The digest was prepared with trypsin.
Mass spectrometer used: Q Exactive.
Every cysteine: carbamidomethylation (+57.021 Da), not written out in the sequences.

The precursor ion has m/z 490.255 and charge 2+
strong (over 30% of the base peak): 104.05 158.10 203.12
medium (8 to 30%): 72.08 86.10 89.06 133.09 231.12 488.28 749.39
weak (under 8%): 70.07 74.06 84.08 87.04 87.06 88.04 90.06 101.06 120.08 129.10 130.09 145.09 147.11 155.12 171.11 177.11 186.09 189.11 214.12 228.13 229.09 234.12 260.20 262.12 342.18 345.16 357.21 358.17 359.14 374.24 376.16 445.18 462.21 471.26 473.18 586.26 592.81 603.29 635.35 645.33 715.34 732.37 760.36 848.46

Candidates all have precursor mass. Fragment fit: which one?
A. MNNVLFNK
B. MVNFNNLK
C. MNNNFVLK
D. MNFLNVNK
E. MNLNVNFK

MVNFNNLK (B). How many b and y ions does each candidate match? 2 for A, 9 for B, 3 for C, 2 for D and 2 for E.

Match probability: 0.99
Marked peaks: 147.11 is y1; 260.20 is y2; 374.24 is y3; 488.28 is y4; 635.35 is y5; 749.39 is y6; 848.46 is y7; 231.12 is b2; 345.16 is b3; 129.10 is y1-H2O; 130.09 is y1-NH3; 357.21 is y3-NH3; 471.26 is y4-NH3; 732.37 is y6-NH3; 203.12 is a2; 214.12 is int(VN); 228.13 is int(NL); 229.09 is int(NN); 234.12 is int(NF-CO); 262.12 is int(NF); 342.18 is int(NNL); 376.16 is int(NFN); 72.08 is V immonium; 84.08 is K-NH3 immonium; 86.10 is L/I immonium; 87.06 is N immonium; 104.05 is M immonium; 120.08 is F immonium